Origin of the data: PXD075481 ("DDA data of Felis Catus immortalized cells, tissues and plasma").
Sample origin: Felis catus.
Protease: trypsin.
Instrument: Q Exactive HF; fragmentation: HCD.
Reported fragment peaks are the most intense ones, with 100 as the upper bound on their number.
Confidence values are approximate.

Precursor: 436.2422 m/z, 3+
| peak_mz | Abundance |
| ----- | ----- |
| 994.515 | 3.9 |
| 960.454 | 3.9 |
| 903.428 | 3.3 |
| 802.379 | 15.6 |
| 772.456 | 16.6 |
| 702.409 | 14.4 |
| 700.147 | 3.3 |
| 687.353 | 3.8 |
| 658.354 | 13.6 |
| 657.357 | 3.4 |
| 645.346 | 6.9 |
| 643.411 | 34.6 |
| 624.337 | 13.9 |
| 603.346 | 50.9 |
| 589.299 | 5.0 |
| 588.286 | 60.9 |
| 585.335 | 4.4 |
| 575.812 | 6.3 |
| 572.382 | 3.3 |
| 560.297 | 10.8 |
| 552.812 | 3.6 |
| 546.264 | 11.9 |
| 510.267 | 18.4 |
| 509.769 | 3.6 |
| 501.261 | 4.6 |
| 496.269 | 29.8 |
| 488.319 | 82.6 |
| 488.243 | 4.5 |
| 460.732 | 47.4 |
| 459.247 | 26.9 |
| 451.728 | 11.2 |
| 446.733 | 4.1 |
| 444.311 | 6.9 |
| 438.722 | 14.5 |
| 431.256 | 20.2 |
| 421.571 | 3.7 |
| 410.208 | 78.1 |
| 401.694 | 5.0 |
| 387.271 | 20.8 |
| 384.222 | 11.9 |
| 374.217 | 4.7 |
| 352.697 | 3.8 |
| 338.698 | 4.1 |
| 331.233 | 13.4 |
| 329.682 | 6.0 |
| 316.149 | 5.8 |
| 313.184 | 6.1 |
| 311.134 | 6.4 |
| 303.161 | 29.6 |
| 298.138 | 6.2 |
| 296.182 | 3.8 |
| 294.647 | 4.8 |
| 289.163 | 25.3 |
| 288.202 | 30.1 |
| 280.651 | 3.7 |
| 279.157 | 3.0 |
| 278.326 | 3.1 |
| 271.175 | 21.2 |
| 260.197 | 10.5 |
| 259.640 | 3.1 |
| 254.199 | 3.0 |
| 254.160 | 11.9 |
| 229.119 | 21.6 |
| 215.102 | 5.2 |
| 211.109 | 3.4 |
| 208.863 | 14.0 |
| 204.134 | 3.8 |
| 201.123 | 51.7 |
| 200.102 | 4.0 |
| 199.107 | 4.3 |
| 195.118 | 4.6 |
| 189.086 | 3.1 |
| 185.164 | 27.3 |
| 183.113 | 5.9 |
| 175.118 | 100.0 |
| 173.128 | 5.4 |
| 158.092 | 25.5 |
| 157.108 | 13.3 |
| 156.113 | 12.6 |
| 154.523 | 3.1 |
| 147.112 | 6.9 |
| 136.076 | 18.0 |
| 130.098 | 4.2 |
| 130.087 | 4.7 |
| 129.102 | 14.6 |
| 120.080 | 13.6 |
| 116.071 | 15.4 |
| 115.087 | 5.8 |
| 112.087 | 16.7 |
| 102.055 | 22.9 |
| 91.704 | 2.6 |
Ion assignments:
y1 +R 175.118
y2 +L 288.202
y3 +V 387.271
y4 +T 488.319
y5 +D 603.346
y6 +V 702.409
y8 +YE 994.515
y9(2+) +R 575.812
b2(2+) +RR 157.108
b4(2+) +YE 303.161
b5(2+) +V 352.697
b6(2+) +D 410.208
b7(2+) +T 460.732
b8(2+) +V 510.267
y1-NH3 158.092
y2-NH3 271.175
y5-H2O 585.335
b2-NH3 296.182
b3-NH3 459.247
b4-NH3 588.286
b4-NH3(2+) 294.647
b5-NH3 687.353
b6-NH3 802.379
b6-NH3(2+) 401.694
b7-NH3 903.428
b7-H2O(2+) 451.728
b8-H2O(2+) 501.261
internal TV-CO 173.128
internal TV-H2O 183.113
internal TV 201.123
internal EV-H2O 211.109
internal VD 215.102
internal EV 229.119
internal VDT-H2O 298.138
internal VDT 316.149
imm(E) 102.055
imm(R-NH3) 112.087
imm(Y) 136.076
First choice: RRYEVDTVLR (prob. 99%)
Mods: none
Formula: C56H95N19O17
Theoretical neutral mass: 1305.7153 Da
Error: -8.1 ppm
Matched intensity: 64%
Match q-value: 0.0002
Protein match: Brevican core protein (BCAN, A0ABI7WQN2)
Residues: 830-839
Species: Felis catus
Neutral mass: 1305.705 Da
Order taken from the database: Y3-E4